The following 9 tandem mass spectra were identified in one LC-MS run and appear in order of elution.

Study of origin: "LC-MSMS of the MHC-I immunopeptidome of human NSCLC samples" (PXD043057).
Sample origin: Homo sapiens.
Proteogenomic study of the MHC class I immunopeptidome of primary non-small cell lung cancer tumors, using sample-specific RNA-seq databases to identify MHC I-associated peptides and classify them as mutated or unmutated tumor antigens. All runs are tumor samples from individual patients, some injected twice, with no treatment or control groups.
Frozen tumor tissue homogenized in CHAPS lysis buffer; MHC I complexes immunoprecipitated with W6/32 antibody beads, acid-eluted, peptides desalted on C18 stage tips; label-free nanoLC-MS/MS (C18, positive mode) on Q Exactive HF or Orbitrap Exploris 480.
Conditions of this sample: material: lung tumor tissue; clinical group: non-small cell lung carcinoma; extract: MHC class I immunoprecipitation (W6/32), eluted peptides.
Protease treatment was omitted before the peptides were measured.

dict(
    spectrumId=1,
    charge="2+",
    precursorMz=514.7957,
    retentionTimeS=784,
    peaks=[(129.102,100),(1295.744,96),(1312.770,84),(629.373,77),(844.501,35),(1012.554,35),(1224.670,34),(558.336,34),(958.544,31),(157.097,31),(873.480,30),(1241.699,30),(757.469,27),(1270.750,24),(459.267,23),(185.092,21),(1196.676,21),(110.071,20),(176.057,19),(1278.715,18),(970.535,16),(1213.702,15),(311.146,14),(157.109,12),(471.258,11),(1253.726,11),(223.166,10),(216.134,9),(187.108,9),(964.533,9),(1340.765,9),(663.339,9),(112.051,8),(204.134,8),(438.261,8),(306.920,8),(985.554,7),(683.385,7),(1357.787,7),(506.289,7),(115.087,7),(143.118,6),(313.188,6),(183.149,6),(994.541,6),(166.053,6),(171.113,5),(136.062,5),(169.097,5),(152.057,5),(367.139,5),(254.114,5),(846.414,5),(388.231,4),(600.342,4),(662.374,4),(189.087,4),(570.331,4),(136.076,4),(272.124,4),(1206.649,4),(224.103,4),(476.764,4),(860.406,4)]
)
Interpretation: SPSKAVAARAA, 99%
PTMs: none | Formula: C43H77N15O14 | Share of listed intensity explained: 25% | Cleavages seen: 6 of 10 | Neutral mass: 1027.577 Da
Peak annotations: {"y4+": 388.231, "y5+": 459.267, "y6+": 558.336, "y7+": 629.373, "y8+": 757.469, "y9+": 844.501, "b2+": 185.092, "b3+": 272.124, "b5+": 471.258, "b3-H2O+": 254.114, "a2+": 157.097, "int PSK": 313.188}

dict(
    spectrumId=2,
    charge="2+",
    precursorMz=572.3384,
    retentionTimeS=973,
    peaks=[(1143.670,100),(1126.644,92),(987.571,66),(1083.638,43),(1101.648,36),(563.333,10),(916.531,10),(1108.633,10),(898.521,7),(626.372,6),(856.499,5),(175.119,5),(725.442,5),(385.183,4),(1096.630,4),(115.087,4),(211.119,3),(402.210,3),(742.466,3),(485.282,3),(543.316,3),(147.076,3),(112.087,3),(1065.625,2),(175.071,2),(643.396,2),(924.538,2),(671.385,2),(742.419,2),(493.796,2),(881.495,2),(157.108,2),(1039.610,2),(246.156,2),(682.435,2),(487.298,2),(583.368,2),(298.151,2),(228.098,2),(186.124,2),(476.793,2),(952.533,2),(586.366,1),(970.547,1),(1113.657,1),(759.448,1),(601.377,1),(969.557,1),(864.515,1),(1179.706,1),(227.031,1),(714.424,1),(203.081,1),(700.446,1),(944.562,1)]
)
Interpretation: SSARVGLARAR, 90%
PTMs: none | Formula: C46H86N20O14 | Share of listed intensity explained: 36% | Cleavages seen: 7 of 10 | Neutral mass: 1142.662 Da
Peak annotations: {"y1+": 175.119, "y2+": 246.156, "y6+": 643.396, "y7+": 742.466, "b2+": 175.071, "b4+": 402.210, "b7+": 671.385, "b8+": 742.419, "b9+": 898.521, "b10+": 969.557, "b10++": 485.282, "y1-H2O+": 157.108, "y6-NH3+": 626.372, "y7-NH3+": 725.442, "y9-NH3++": 476.793, "y10-NH3+": 1039.610, "b3-H2O+": 228.098, "b4-NH3+": 385.183, "b9-NH3+": 881.495, "b10-NH3+": 952.533, "a2+": 147.076, "a8+": 714.424, "parent-H2O++": 563.333, "parent+": 1143.670, "immonium R-NH3": 112.087}

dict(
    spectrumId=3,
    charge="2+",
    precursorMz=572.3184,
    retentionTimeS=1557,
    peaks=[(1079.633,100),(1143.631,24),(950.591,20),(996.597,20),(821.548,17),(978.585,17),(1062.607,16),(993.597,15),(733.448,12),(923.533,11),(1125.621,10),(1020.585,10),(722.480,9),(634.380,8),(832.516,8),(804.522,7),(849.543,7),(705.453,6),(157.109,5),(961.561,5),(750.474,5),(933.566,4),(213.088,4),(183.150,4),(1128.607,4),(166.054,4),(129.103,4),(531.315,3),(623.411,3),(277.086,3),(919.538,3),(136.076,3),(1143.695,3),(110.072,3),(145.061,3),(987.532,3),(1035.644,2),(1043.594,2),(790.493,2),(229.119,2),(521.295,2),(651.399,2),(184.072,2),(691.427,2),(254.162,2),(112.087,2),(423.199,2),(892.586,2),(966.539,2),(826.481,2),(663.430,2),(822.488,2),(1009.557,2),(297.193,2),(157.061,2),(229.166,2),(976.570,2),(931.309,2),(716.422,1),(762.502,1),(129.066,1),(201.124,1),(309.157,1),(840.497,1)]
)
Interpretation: RPGRALVVEM[+15.9949], 99%
PTMs: oxidation on M10 | Formula: C48H86N16O14S | Share of listed intensity explained: 37% | Cleavages seen: 5 of 9 | Neutral mass: 1142.622 Da
Peak annotations: {"y1+": 166.054, "y9+": 987.532, "b2+": 254.162, "b7+": 750.474, "b8+": 849.543, "b9+": 978.585, "y2-H2O+": 277.086, "y8-CH4SO+": 826.481, "y9-CH4SO+": 923.533, "b5-NH3+": 521.295, "b6-NH3+": 634.380, "b7-NH3+": 733.448, "b8-NH3+": 832.516, "b9-NH3+": 961.561, "a7+": 722.480, "a8+": 821.548, "a9+": 950.591, "parent+": 1143.631, "immonium R-NH3": 112.087}

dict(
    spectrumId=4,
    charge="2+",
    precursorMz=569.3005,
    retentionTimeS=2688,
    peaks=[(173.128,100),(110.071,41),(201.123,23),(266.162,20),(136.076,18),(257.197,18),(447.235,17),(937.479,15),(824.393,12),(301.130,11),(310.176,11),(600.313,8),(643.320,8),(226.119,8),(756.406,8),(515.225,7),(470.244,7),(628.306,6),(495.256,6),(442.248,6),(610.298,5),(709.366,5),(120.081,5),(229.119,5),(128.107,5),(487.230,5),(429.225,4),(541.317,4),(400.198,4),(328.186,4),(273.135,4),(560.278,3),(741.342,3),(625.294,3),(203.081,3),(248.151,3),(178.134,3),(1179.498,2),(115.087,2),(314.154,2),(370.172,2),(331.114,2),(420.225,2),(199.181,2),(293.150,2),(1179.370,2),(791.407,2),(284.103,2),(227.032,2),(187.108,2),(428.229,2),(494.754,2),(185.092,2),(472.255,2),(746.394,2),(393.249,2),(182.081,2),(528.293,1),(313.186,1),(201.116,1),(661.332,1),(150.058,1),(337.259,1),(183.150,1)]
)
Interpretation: SIIDVYHKY, 99%
PTMs: none | Formula: C54H80N12O15 | Share of listed intensity explained: 67% | Cleavages seen: 7 of 8 | Neutral mass: 1136.586 Da
Peak annotations: {"y1+": 182.081, "y2+": 310.176, "y3+": 447.235, "y4+": 610.298, "y5+": 709.366, "y6+": 824.393, "y7+": 937.479, "b2+": 201.123, "y2-NH3+": 293.150, "y3-H2O+": 429.225, "a2+": 173.128, "int ID": 229.119, "int HK": 266.162, "int YH-CO": 273.135, "int YH": 301.130, "int IDV": 328.186, "int VYH": 400.198, "int DVYH": 515.225, "int VYHK": 528.293, "immonium H": 110.071, "immonium Y": 136.076}

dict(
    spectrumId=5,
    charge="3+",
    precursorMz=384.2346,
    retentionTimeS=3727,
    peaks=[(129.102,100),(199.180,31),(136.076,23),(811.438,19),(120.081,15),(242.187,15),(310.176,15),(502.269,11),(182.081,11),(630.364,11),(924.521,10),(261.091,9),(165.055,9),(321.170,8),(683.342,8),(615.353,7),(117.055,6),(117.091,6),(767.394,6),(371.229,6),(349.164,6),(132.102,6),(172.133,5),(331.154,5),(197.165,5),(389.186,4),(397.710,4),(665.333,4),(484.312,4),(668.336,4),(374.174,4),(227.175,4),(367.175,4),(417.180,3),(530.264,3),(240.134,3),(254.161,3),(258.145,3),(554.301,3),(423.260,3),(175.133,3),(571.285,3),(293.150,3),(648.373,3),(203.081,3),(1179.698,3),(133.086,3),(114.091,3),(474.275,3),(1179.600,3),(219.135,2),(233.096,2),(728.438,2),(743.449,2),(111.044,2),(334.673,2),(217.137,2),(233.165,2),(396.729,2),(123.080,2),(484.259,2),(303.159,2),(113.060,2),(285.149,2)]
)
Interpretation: LLLKEMLKY, 99%
PTMs: none | Formula: C55H95N11O13S | Share of listed intensity explained: 36% | Cleavages seen: 7 of 8 | Neutral mass: 1149.682 Da
Peak annotations: {"y1+": 182.081, "y2+": 310.176, "y3+": 423.260, "y4+": 554.301, "y5+": 683.342, "y6+": 811.438, "y7+": 924.521, "b2+": 227.175, "b6+": 728.438, "y2-NH3+": 293.150, "y5-H2O+": 665.333, "y6-NH3++": 397.710, "a2+": 199.180, "int LKE": 371.229, "int EML": 374.174, "int KEM": 389.186, "int LLKE": 484.312, "int LKEM": 502.269, "immonium Y": 136.076}

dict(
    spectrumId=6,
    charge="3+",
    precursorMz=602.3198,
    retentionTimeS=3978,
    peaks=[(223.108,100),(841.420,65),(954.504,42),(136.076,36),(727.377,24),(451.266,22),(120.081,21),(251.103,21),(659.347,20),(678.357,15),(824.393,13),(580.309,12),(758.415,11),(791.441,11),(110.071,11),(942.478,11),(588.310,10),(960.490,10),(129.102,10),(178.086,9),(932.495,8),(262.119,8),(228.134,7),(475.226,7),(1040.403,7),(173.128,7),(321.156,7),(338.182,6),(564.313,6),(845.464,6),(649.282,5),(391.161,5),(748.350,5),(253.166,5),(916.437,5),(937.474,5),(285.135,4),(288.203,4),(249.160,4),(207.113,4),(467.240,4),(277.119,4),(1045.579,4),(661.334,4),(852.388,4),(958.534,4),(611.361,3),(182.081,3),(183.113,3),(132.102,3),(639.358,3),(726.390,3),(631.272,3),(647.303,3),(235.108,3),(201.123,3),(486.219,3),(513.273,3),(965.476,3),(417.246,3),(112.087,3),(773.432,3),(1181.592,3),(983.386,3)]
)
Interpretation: TPGTEYVVSIVALNGRE, 99%
PTMs: none | Formula: C79H129N21O27 | Share of listed intensity explained: 18% | Cleavages seen: 8 of 16 | Neutral mass: 1803.938 Da
Peak annotations: {"y4+": 475.226, "y5+": 588.310, "y6+": 659.347, "y7+": 758.415, "y9+": 958.534, "b5+": 486.219, "b6+": 649.282, "b7+": 748.350, "b6-H2O+": 631.272, "b9-H2O+": 916.437, "a3+": 228.134, "immonium R-NH3": 112.087, "immonium Y": 136.076}

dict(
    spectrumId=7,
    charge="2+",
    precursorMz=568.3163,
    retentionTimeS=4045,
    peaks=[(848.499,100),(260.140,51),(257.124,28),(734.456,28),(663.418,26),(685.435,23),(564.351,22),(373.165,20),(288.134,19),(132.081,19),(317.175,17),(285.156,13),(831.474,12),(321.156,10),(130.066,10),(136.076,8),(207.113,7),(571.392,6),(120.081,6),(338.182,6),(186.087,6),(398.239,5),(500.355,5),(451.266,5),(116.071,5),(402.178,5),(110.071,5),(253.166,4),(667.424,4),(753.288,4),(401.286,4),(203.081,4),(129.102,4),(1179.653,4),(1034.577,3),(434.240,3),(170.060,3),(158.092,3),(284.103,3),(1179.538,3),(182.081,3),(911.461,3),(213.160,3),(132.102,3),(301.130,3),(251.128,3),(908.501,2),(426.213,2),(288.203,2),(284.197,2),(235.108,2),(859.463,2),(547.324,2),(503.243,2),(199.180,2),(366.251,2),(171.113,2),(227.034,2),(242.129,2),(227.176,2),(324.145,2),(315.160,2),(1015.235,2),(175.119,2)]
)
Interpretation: TWNAVLLRY, 99%
PTMs: none | Formula: C54H82N14O13 | Share of listed intensity explained: 61% | Cleavages seen: 8 of 8 | Neutral mass: 1134.618 Da
Peak annotations: {"y1+": 182.081, "y2+": 338.182, "y3+": 451.266, "y4+": 564.351, "y5+": 663.418, "y6+": 734.456, "y7+": 848.499, "y8+": 1034.577, "b2+": 288.134, "b3+": 402.178, "y2-NH3+": 321.156, "y3-NH3+": 434.240, "y4-NH3+": 547.324, "y7-NH3+": 831.474, "a2+": 260.140, "int NA-CO": 158.092, "int AV": 171.113, "int NA": 186.087, "int LL-CO": 199.180, "int VL": 213.160, "int LL": 227.176, "int AVL": 284.197, "int NAV": 285.156, "int WN": 301.130, "int NAVL": 398.239, "immonium Y": 136.076}

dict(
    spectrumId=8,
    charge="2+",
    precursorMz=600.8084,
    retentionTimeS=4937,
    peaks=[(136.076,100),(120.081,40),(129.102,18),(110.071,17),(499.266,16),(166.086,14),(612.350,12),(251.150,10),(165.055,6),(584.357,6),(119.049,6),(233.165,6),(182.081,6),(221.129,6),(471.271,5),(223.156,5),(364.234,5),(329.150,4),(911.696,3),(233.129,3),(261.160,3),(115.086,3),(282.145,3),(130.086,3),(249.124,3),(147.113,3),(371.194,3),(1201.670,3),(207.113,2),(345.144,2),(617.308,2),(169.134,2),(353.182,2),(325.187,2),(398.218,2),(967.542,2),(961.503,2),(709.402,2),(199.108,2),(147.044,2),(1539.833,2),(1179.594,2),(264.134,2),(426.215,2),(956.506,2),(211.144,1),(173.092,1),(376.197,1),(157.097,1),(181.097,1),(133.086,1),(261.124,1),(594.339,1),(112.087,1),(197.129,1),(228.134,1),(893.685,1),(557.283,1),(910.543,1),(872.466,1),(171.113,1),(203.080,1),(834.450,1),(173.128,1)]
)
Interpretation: TFIHLPYYF, 99%
PTMs: none | Formula: C63H81N11O13 | Share of listed intensity explained: 72% | Cleavages seen: 6 of 8 | Neutral mass: 1199.602 Da
Peak annotations: {"y1+": 166.086, "y2+": 329.150, "b2+": 249.124, "b4+": 499.266, "b5+": 612.350, "b6+": 709.402, "b7+": 872.466, "b5-H2O+": 594.339, "a2+": 221.129, "a4+": 471.271, "a5+": 584.357, "int LP": 211.144, "int IH-CO": 223.156, "int PY-CO": 233.129, "int FI-CO": 233.165, "int IH": 251.150, "int PY": 261.124, "int FI": 261.160, "int IHL": 364.234, "int FIH": 398.218, "immonium H": 110.071, "immonium F": 120.081, "immonium Y": 136.076}

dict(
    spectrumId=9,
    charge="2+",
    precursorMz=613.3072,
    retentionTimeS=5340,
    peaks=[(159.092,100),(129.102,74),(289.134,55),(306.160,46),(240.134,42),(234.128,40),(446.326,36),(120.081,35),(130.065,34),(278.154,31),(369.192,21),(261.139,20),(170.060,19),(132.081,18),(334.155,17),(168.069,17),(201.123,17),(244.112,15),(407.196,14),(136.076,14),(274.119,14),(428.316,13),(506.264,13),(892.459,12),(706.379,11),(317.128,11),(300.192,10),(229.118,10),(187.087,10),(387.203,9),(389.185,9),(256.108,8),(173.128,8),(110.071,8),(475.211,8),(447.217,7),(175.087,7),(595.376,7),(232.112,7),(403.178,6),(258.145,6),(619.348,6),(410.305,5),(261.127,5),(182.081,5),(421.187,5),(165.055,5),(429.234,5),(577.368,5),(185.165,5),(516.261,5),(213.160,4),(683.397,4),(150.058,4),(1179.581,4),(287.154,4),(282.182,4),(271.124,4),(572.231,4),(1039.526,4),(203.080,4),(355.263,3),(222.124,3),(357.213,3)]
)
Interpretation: WFWSIVEKM, 99%
PTMs: none | Formula: C61H84N12O13S | Share of listed intensity explained: 39% | Cleavages seen: 8 of 8 | Neutral mass: 1224.600 Da
Peak annotations: {"y1+": 150.058, "y2+": 278.154, "y3+": 407.196, "y4+": 506.264, "y5+": 619.348, "y6+": 706.379, "y7+": 892.459, "y8+": 1039.526, "b2+": 334.155, "y2-NH3+": 261.127, "y3-H2O+": 389.185, "a2+": 306.160, "int SIV-H2O": 282.182, "int SIV": 300.192, "int VEK": 357.213, "int WSI-H2O": 369.192, "int WSI": 387.203, "int FWS-H2O": 403.178, "int FWS": 421.187, "int SIVE": 429.234, "immonium F": 120.081, "immonium W": 159.092}